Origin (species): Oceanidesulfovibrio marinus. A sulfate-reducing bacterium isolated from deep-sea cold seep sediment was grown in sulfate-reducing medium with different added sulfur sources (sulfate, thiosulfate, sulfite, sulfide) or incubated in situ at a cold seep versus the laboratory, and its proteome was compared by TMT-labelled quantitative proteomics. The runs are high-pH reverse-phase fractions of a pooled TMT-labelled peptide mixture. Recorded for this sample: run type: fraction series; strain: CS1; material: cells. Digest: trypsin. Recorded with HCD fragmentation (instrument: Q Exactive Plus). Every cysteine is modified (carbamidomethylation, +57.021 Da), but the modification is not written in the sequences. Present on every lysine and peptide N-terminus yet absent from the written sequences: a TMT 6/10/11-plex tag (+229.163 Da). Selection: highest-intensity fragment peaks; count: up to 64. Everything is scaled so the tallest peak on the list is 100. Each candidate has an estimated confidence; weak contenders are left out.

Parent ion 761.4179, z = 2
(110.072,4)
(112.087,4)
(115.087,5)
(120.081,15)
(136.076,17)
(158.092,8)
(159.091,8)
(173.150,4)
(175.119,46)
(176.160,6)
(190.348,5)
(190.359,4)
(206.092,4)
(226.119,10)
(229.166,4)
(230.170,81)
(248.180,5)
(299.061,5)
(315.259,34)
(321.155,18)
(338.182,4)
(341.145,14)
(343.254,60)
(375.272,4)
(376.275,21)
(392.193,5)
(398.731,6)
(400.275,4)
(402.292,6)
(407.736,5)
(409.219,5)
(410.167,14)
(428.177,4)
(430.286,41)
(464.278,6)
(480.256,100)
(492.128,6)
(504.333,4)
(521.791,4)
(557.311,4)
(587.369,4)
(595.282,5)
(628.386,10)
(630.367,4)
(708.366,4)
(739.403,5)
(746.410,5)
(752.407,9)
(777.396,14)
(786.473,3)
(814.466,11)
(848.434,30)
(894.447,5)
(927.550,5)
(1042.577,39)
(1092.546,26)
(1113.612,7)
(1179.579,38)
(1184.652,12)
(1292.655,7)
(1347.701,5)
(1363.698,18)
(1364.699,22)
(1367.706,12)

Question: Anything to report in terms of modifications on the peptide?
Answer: No.

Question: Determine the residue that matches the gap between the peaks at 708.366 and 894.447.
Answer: Observed difference: 186.081. Matching residue: tryptophan (W). Residue mass: 186.079.

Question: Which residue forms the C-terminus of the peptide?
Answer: Arginine, symbol R.

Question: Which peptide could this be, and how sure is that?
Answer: ISPTWLDAAYR (firm)

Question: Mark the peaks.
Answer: 480.26 = y4, 230.17 = intact tag, 343.25 = b1, 175.12 = y1, 430.29 = b2, 1042.58 = b7, 1179.58 = y10, 315.26 = a1, 1092.55 = y9, 321.16 = y2-NH3, 136.08 = imm. Y, 1184.65 = b9, 814.47 = b5, 628.39 = b4, 752.41 = precursor-H2O^2, 159.09 = imm. W, 158.09 = y1-NH3, 1113.61 = b8, 402.29 = a2, 595.28 = y5, 927.55 = b6, 392.19 = y3-NH3, 1347.70 = b10, 894.45 = y7, 409.22 = y3, 338.18 = y2, 708.37 = y6, 112.09 = imm. R-NH3, 786.47 = a5

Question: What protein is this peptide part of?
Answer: Tetratricopeptide repeat protein (DQK91_15020, A0A6P1ZE75), residues 555 to 565.

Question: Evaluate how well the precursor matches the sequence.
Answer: m/z calculated: 761.4168. Resulting error: +1.5 ppm.

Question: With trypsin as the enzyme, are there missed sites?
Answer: Count: 0.